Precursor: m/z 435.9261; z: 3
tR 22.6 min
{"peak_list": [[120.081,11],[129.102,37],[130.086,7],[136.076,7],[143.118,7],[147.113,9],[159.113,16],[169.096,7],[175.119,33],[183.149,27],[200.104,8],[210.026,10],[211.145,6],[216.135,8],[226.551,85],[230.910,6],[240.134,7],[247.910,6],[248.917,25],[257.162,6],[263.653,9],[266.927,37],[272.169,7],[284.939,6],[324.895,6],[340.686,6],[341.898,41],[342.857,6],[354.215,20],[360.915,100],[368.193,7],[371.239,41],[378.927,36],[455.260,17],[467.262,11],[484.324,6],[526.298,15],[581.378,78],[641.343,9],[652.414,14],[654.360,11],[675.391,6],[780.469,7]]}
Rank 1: SKAPAAQAPIPVR
Confidence: very strong, 99%
Modified residues: none
Precursor mass error: +0.0 ppm
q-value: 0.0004
Stretches of unproven order: S1-K2, A3-A5, P11-V12
Ion assignments: y1 at 175.119, b2 at 216.135, int APA at 240.134, y2-NH3 at 257.162, b6^2 at 263.653, y3-NH3 at 354.215, int PAAQ at 368.193, y3 at 371.239, b5 at 455.260, y4 at 484.324, b6 at 526.298, y5 at 581.378, y6 at 652.414, b7 at 654.360, y7 at 780.469

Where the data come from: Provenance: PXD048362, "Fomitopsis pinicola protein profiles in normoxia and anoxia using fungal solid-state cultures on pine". The sample was prepared from Fomitopsis pinicola. The peptides come from proteins digested with trypsin. Recorded on Orbitrap Exploris 480.